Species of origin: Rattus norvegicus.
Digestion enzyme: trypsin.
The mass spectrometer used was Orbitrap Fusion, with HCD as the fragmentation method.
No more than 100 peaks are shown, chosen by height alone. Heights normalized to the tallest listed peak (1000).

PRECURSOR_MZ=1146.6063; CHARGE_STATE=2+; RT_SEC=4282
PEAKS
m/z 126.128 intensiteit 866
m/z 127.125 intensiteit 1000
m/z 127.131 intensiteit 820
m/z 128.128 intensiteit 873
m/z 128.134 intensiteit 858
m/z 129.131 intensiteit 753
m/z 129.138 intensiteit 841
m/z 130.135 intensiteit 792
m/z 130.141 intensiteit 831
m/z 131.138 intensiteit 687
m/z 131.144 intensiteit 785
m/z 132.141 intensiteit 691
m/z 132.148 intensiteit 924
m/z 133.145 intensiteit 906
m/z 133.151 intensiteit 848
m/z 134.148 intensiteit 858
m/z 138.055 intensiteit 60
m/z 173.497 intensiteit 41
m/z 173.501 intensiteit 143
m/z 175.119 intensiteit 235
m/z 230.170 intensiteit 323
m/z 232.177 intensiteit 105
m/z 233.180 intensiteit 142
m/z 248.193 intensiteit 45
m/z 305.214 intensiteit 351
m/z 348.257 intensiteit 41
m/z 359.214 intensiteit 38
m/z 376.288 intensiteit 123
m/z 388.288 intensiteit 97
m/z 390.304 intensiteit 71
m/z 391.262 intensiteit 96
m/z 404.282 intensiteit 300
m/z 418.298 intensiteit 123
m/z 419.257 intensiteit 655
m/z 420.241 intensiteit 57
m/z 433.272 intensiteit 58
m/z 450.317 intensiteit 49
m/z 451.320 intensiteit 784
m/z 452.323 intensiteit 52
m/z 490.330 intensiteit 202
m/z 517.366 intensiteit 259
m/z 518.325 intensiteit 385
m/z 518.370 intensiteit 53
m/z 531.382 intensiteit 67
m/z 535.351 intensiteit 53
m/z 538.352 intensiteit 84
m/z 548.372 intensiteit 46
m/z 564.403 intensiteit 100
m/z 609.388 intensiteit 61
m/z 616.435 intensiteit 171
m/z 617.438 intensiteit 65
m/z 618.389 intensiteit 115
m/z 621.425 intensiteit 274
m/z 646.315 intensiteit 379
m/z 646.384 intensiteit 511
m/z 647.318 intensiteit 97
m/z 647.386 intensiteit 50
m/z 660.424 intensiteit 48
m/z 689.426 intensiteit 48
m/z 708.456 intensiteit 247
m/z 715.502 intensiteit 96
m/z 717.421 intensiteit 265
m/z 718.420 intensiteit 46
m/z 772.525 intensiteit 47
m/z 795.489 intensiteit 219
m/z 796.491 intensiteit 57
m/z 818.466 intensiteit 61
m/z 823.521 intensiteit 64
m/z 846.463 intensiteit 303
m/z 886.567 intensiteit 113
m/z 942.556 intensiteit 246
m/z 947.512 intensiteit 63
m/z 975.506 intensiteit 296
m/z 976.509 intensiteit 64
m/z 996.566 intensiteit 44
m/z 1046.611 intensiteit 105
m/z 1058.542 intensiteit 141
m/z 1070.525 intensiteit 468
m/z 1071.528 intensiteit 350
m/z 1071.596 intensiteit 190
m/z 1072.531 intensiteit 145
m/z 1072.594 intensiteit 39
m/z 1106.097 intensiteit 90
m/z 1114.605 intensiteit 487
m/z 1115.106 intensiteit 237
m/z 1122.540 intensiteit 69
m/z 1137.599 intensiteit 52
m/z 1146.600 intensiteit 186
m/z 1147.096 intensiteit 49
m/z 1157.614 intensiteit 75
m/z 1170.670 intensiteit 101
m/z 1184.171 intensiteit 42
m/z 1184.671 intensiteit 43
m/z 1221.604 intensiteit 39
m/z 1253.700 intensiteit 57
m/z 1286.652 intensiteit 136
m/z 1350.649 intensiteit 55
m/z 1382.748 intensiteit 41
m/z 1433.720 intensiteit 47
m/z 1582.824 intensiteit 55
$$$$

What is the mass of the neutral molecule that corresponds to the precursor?
A neutral mass of 2291.198 Da follows from (m/z − 1.00728) × 2.

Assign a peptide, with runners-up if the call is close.
(tmtpro)-NVQAEEM(ox)VEFSSGLK(tmtpro)
Match confidence: 99%

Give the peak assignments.
127.125 is tag reporter | 132.148 is tag reporter | 133.145 is tag reporter | 128.128 is tag reporter | 126.128 is tag reporter | 128.134 is tag reporter | 134.148 is tag reporter | 133.151 is tag reporter | 129.138 is tag reporter | 130.141 is tag reporter | 127.131 is tag reporter | 130.135 is tag reporter | 131.144 is tag reporter | 451.320 is y1 | 129.131 is tag reporter | 132.141 is tag reporter | 131.138 is tag reporter | 419.257 is b1 | 646.384 is b3 | 1114.605 is prec-CH4SO^2 | 518.325 is b2 | 305.214 is cleaved tag | 846.463 is b5 | 975.506 is b6 | 621.425 is y3 | 717.421 is b4 | 708.456 is y4 | 942.556 is y6 | 1115.106 is prec-CH4SO^2 M+1 | 795.489 is y5 | 490.330 is a2 | 1071.596 is y7 | 1146.600 is prec^2 | 1058.542 is b7-CH4SO | 1286.652 is b9-CH4SO | 618.389 is a3 | 1170.670 is y8 | 564.403 is y2 | 391.262 is a1 | 1157.614 is b8-CH4SO | 1122.540 is b7 | 976.509 is b6 M+1 | 947.512 is a6 | 818.466 is a5 | 1253.700 is y9-CH4SO | 796.491 is y5 M+1 | 1582.824 is y12-CH4SO | 1350.649 is b9 | 452.323 is y1 M+1 | 1137.599 is prec-H2O^2 | 647.386 is b3 M+1 | 1147.096 is prec^2 M+1 | 689.426 is a4 | 1433.720 is b10-CH4SO | 718.420 is b4 M+1 | 1382.748 is y10-CH4SO | 1221.604 is b8 | 1072.594 is y7 M+1

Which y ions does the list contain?
y1, y2, y3, y4, y5, y6, y7 and y8.

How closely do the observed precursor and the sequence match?
Error +0.7 ppm vs. calculated m/z 1146.6055.

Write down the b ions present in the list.
b1, b2, b3, b4, b5, b6, b7, b8 and b9.

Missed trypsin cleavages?
No missed cleavages.